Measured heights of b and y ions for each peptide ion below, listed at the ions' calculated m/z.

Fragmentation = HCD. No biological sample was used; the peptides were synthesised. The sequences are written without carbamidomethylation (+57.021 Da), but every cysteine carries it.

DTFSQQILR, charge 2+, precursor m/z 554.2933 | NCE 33
175.119 22 y1
217.082 22 b2
288.203 19 y2
329.206 2 y5++
364.150 3 b3
372.722 2 y6++
401.287 16 y3
446.256 4 y7++
451.182 3 b4
529.346 32 y4
657.404 34 y5
707.299 1 b6
744.436 100 y6
891.505 45 y7

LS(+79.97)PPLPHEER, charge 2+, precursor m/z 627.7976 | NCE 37
175.119 16 y1
304.162 11 y2
334.162 10 y5++
390.704 1 y6++
433.204 4 y3
439.230 5 y7++
487.756 18 y8++
570.263 5 y4
571.255 1 y9++
667.316 84 y5
780.400 13 y6
877.453 100 y7
974.505 5 y8

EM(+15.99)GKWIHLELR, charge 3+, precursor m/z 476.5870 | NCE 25
175.119 5 y1
265.668 2 y4++
277.085 10 b2
288.203 27 y2
334.198 44 y5++
390.740 7 y6++
417.246 34 y3
449.716 10 b7++
483.780 32 y7++
506.258 2 b8++
530.330 80 y4
547.827 7 y8++
570.779 5 b9++
576.338 100 y9++
649.856 7 y10++
667.389 29 y5
761.365 2 b6
780.473 5 y6
966.552 5 y7

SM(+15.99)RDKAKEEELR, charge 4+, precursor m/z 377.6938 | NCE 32
144.605 2 y2++
175.119 72 y1
196.092 2 b3++
288.203 100 y2
334.857 3 y8+++
373.200 5 y9+++
402.217 14 y6++
417.246 70 y3
425.233 13 y10+++
437.735 15 y7++
474.245 5 y11+++
501.783 9 y8++
506.203 5 b4
546.288 59 y4
559.296 3 y9++
637.347 2 y10++
675.331 68 y5
705.335 6 b6
803.426 10 y6
874.463 5 y7

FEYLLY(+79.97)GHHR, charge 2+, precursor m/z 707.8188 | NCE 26
175.119 54 y1
277.118 57 b2
312.178 22 y2
440.182 56 b3
449.237 9 y3
488.232 13 y7++
506.258 35 y4
553.266 28 b4
569.763 100 y8++
634.285 12 y9++
749.288 81 y5
862.372 87 y6
975.456 43 y7
1138.519 45 y8

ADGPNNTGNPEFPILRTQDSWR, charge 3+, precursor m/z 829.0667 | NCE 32
175.119 10 y1
187.071 2 b2
244.093 2 b3
361.198 2 y2
448.230 41 y3
455.188 3 b5
474.736 1 y7++
531.278 2 y8++
636.346 22 y10++
670.279 1 b7
709.881 31 y11++
774.402 5 y12++
792.363 4 y6
822.928 100 y13++
841.344 1 b9
879.950 16 y14++
908.460 68 y15++
958.984 35 y16++
1016.006 20 y17++
1073.027 11 y18++
1121.554 2 y19++
1150.064 3 y20++

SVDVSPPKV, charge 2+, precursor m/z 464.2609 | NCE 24
187.108 41 b2
246.181 2 y2
302.135 28 b3
343.234 4 y3
401.203 8 b4
420.745 2 y8++
440.287 31 y4
488.235 6 b5
527.319 39 y5
626.387 13 y6
741.414 100 y7

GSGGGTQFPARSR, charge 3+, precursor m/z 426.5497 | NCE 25
145.061 11 b2
293.675 1 y5++
367.209 4 y6++
431.238 6 y7++
481.762 6 y8++
510.273 15 y9++
538.783 28 y10++
567.294 100 y11++

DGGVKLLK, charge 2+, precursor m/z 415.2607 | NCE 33
147.113 100 y1
173.056 24 b2
230.077 26 b3
251.192 2 y4++
260.197 31 y2
300.726 5 y5++
329.146 18 b4
329.237 22 y6++
342.208 3 b7++
357.747 53 y7++
373.281 20 y3
457.241 12 b5
501.376 43 y4
570.325 47 b6
600.444 9 y5
657.466 21 y6
683.409 18 b7
714.487 23 y7

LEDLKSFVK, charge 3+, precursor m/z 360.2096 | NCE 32
147.113 100 y1
243.134 23 b2
246.181 39 y2
304.692 11 y5++
358.161 22 b3
361.234 17 y6++
393.250 12 y3
418.747 10 y7++
480.282 84 y4
483.269 11 y8++
608.377 64 y5
721.461 14 y6
836.488 10 y7

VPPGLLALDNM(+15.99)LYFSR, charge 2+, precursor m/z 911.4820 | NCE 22
175.119 3 y1
197.128 22 b2
262.151 5 y2
294.181 1 b3
351.203 1 b4
409.219 10 y3
464.287 10 b5
572.283 5 y4
577.371 16 b6
648.408 14 b7
685.367 2 y5
761.492 12 b8
813.421 32 y14++
832.402 1 y6
861.948 100 y15++
876.519 7 b9
946.445 8 y7
990.562 1 b10
1061.472 12 y8
1137.597 1 b11
1174.556 11 y9
1245.593 14 y10
1250.681 2 b12
1358.677 9 y11
1413.745 4 b13
1528.783 1 y13
1560.813 2 b14
1625.836 27 y14

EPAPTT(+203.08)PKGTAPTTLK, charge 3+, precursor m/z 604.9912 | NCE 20
147.113 1 y1
227.103 3 b2
298.140 2 b3
507.303 18 y10++
559.345 9 y5
659.367 11 y11++
709.891 11 y12++
758.417 100 y13++
788.451 11 y8
793.935 54 y14++
842.462 2 y15++
1013.599 2 y10

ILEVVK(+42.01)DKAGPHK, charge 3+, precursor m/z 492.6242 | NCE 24
147.113 1 y1
227.175 15 b2
356.218 2 b3
461.759 2 y8++
509.283 1 y5
511.293 8 y9++
560.827 15 y10++
625.349 100 y11++
637.378 1 y6
681.891 37 y12++
752.405 1 y7
922.510 2 y8
1021.579 1 y9